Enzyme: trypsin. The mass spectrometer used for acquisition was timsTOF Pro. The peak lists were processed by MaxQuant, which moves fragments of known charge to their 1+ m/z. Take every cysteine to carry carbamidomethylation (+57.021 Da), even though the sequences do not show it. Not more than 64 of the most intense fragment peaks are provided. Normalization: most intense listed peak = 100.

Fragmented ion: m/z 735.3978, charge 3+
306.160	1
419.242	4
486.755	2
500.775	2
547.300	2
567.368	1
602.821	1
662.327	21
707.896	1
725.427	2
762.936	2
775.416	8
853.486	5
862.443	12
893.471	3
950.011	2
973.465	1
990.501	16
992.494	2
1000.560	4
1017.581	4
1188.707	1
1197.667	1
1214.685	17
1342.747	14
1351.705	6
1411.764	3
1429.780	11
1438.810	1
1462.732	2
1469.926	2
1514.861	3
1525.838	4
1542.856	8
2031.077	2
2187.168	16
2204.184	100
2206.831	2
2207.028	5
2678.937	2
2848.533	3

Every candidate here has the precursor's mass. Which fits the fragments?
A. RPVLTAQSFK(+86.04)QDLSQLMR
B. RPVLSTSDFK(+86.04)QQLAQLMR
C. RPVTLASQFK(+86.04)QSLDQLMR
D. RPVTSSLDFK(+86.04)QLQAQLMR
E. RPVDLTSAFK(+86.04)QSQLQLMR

RPVTLASQFK(+86.04)QSLDQLMR (C). Matched b and y ion counts: 15 for A, 5 for B, 20 for C, 5 for D and 5 for E.

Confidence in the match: 90%
Fragment assignments: 306.16 (y2), 419.24 (y3), 486.76 (y8-H2O++), 500.78 (b9++), 547.30 (y4), 567.37 (b5), 602.82 (y9++), 662.33 (y5), 725.43 (b7), 762.94 (b13-H2O++), 775.42 (y6), 853.49 (b8), 862.44 (y7), 893.47 (b15++), 950.01 (b16++), 973.47 (y8-NH3), 990.50 (y8), 1000.56 (b9), 1197.67 (b10-NH3), 1214.69 (b10), 1342.75 (b11), 1351.71 (y10), 1411.76 (b12-H2O), 1429.78 (b12), 1462.73 (y11-NH3), 1514.86 (a13), 1525.84 (b13-NH3), 1542.86 (b13), 2031.08 (y17-NH3), 2204.18 (precursor)